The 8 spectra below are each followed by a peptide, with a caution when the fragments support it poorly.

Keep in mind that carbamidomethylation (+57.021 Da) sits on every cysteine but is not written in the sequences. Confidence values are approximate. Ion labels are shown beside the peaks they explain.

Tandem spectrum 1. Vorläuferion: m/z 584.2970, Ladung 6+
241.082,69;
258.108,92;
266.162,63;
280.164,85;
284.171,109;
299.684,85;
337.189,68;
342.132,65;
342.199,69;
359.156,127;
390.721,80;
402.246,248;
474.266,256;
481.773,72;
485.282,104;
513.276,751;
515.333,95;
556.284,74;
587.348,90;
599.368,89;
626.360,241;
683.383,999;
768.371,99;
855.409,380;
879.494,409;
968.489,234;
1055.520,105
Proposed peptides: unknown

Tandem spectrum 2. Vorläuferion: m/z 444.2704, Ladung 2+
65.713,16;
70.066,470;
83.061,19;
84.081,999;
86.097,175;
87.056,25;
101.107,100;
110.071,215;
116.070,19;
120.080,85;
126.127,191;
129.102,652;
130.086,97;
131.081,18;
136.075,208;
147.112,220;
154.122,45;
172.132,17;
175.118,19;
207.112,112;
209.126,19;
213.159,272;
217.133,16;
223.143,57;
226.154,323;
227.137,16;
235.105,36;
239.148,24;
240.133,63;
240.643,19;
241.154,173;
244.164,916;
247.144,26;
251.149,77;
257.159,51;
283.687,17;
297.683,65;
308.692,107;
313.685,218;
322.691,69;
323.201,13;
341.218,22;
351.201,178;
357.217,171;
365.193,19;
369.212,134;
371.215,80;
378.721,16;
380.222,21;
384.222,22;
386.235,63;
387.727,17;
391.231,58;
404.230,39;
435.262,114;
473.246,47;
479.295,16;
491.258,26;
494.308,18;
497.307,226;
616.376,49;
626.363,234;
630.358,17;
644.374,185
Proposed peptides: no reliable match

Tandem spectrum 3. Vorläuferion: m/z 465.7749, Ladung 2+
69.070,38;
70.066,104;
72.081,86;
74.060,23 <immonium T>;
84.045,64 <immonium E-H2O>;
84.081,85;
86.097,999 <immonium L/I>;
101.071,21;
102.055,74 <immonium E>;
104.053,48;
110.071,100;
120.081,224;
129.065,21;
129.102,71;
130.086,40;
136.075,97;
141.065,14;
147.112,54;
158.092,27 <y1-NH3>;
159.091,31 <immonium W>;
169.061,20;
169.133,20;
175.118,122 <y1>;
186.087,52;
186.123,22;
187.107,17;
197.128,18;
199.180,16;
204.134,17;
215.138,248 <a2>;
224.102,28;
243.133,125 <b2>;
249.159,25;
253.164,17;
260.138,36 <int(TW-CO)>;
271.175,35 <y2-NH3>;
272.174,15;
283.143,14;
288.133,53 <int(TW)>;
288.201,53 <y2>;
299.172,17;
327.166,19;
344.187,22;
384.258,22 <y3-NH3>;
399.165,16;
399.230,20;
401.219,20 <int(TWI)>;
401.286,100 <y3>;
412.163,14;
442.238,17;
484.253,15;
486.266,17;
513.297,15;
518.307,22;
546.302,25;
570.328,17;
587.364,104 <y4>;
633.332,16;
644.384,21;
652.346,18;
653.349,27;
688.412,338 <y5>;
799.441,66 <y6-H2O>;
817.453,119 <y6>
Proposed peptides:
  IETWILR (confidence 0.98)
Modified residues: none | Chemical formula: C44H71N11O11 | Matched intensity: 62%

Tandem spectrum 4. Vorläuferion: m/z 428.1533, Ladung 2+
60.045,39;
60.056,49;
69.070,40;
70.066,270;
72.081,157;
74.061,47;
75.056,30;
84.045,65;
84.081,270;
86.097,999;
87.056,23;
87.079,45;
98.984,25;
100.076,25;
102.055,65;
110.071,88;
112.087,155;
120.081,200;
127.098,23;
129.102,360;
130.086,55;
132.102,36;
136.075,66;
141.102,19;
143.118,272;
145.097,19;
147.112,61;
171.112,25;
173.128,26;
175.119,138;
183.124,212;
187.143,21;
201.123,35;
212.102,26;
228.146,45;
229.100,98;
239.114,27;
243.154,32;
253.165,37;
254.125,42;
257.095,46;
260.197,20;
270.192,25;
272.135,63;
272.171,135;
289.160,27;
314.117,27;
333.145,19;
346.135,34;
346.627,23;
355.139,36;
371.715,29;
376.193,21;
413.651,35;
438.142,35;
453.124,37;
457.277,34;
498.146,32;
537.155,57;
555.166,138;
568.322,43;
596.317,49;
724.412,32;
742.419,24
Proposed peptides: no peptide assigned

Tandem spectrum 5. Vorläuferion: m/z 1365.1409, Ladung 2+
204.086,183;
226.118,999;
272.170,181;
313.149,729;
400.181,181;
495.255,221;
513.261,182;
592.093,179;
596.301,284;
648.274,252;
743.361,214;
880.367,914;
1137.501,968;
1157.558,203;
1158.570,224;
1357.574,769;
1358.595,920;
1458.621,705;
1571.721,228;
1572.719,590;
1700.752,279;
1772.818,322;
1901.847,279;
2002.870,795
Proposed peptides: no reliable match

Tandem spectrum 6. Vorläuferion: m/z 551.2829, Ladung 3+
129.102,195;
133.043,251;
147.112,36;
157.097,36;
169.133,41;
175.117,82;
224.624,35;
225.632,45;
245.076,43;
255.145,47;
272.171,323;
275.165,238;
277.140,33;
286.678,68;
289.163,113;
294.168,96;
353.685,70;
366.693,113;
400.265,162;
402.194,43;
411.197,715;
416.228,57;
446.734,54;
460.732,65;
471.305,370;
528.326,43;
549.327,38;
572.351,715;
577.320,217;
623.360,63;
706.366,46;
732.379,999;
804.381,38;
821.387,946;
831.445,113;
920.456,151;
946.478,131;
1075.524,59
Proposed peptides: not identified

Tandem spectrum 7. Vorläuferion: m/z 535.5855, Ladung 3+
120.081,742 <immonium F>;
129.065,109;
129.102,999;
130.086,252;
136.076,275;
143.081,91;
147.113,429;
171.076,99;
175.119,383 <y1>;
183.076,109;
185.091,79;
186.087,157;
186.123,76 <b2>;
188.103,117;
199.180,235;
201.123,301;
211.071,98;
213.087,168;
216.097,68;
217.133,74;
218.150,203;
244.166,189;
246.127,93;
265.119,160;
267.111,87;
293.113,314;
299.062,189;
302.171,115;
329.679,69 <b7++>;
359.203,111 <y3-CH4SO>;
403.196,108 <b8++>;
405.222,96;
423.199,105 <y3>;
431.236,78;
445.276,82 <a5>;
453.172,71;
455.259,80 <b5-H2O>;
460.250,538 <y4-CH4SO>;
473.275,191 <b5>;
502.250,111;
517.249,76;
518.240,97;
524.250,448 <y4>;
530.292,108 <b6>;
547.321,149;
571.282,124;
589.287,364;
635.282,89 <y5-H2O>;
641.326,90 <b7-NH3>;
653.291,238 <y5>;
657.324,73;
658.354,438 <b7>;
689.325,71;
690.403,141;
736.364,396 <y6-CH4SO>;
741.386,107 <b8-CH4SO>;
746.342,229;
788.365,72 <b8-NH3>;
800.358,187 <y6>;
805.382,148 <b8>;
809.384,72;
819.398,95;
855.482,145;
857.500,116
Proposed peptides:
  KGSSIGQM[Oxidation]FETTM[Oxidation]R (confidence 0.99)
Modified residues: oxidation on M8 and oxidation on M13 | Chemical formula: C65H109N19O24S2 | Matched intensity: 40%

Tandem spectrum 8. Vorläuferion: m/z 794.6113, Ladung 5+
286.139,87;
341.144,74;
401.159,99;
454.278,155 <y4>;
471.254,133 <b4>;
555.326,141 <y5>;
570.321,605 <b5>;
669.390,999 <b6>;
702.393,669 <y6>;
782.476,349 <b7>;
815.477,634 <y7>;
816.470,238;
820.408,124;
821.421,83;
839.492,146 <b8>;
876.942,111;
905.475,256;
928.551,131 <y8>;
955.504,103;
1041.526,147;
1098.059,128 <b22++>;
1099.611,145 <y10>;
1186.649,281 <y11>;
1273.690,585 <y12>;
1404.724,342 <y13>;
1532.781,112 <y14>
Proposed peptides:
  KQDVVVLGSQEGAMHTALTGATEIQMSSGNLLFTGHLK (confidence 0.30)
  KQDVVVLGSQEGAMHTALTGATEIQMSSGNILFTGHLK (confidence 0.30)
  KQDVVVIGSQEGAMHTALTGATEIQMSSGNLLFTGHLK (confidence 0.30)

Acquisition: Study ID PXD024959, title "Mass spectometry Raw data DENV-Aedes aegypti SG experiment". The study's record names Aedes aegypti and Dengue virus. Enzymatic digestion was performed using trypsin.